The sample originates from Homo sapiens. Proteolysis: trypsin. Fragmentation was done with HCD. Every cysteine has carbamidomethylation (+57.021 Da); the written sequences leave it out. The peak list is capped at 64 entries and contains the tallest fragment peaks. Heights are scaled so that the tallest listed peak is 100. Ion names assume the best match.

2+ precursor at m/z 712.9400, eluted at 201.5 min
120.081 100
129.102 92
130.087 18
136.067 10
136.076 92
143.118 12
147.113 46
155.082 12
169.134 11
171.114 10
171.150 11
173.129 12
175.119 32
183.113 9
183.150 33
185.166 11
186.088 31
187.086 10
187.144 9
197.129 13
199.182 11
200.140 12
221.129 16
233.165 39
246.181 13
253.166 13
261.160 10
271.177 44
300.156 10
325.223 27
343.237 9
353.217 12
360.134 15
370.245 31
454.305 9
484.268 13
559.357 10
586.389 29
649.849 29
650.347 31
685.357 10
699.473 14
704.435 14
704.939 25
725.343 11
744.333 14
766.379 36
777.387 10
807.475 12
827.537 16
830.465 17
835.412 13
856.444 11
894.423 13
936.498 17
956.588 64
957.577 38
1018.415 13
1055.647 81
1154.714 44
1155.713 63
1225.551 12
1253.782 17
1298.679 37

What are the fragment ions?
147.113 y1 +K, 246.181 y2 +V, 586.389 y5 +NLL, 699.473 y6 +L, 827.537 y7 +Q, 1055.647 y9 +VE, 1154.714 y10 +V, 1253.782 y11 +V, 271.177 b2 +[+43.0058]-KV, 370.245 b3 +V, 129.102 y1-H2O, 130.087 y1-NH3, 253.166 b2-H2O, 353.217 b3-NH3, 704.435 parent-NH3 2+, 454.305 int(LNLL)

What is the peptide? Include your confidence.
[+43.0058]-KVVVEQLNLLVK (probable)